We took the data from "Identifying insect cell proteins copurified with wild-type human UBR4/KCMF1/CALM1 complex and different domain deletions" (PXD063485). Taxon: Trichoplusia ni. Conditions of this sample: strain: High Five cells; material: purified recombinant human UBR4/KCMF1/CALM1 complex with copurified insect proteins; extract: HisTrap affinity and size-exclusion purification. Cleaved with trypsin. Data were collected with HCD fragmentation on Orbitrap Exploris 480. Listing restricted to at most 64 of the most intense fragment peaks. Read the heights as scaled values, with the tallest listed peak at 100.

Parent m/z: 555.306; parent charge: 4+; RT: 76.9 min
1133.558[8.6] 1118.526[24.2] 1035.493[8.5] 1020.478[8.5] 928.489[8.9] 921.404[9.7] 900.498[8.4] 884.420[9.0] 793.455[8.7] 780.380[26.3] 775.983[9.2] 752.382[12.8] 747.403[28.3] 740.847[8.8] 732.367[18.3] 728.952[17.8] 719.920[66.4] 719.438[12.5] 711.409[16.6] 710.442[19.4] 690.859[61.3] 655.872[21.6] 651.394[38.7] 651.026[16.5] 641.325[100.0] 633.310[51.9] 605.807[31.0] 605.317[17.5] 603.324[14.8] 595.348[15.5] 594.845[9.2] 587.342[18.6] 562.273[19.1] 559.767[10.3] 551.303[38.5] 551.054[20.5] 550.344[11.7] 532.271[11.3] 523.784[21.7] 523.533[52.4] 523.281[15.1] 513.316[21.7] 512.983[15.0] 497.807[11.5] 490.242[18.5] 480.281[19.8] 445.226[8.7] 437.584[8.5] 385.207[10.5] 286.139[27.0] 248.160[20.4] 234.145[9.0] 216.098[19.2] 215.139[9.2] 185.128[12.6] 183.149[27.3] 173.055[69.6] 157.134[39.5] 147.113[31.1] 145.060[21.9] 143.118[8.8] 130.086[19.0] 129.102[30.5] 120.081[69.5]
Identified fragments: y(1) +K = 147.113, y(2) +T = 248.160, y(9)^2 = 594.845, y(10)^2 +L = 651.394, y(11)^2 +H = 719.920, y(11)^3 = 480.281, y(12)^2 +F = 793.455, b(5) = 562.273, b(6) +A = 633.310, b(7) +F = 780.380, y(1)-18 = 129.102, y(1)-17 = 130.086, y(11)-17^2 = 711.409, a(6) = 605.317, a(7) = 752.382, prec-17^4 = 551.054, immonium F = 120.081, prec-17^4 13C = 551.303
Suggested sequence: SRFGNAFHLC(cam)REILRLTK (very likely)
PTMs: carbamidomethylation on C10
Chemical formula: C98H160N32O25S
Theoretical neutral mass: 2217.1953 Da
Backbone bonds with an ion: 7 of 17
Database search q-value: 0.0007
From protein: Pre-mRNA-processing-splicing factor 8 (LOC113502029, A0A7E5WFK0)
Residues: 565-582
Species: Trichoplusia ni
Precursor neutral mass: 2217.195 Da
Order not shown by the fragments: S1-N5, C10-L16